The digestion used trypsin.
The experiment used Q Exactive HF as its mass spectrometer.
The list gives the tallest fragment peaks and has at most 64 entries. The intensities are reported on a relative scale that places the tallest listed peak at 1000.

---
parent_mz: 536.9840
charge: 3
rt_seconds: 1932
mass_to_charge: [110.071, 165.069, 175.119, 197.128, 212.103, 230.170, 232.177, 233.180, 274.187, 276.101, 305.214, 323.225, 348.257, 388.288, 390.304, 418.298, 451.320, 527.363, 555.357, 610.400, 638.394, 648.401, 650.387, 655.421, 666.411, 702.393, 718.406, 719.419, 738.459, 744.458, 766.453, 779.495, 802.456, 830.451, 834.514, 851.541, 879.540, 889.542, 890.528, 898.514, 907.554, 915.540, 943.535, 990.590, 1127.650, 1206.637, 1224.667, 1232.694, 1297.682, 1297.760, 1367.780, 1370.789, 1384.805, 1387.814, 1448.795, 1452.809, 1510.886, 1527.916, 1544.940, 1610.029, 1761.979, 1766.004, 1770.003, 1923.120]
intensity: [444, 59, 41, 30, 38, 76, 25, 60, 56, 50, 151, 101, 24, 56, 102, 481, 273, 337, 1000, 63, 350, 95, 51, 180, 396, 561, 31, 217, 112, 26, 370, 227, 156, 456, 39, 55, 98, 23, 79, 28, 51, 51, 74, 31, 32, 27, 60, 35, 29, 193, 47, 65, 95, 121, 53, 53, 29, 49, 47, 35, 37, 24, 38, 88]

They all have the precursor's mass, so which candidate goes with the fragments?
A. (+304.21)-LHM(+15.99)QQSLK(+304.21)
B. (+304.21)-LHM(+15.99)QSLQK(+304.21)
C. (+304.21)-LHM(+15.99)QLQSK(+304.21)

Answer C: (+304.21)-LHM(+15.99)QLQSK(+304.21). b and y ion matches: 7 for A, 7 for B and 9 for C.

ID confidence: 99%
Peak identities: 451.320 is y1 | 666.411 is y3 | 779.495 is y4 | 907.554 is y5 | 418.298 is b1 | 555.357 is b2 | 702.393 is b3 | 830.451 is b4 | 943.535 is b5 | 648.401 is y3-H2O | 889.542 is y5-H2O | 890.528 is y5-NH3 | 990.590 is y6-CH4SO | 1127.650 is y7-CH4SO | 638.394 is b3-CH4SO | 766.453 is b4-CH4SO | 879.540 is b5-CH4SO | 390.304 is a1 | 527.363 is a2 | 802.456 is a4 | 915.540 is a5 | 276.101 is int M(+15.99)Q | 110.071 is immonium H | 305.214 is whole tag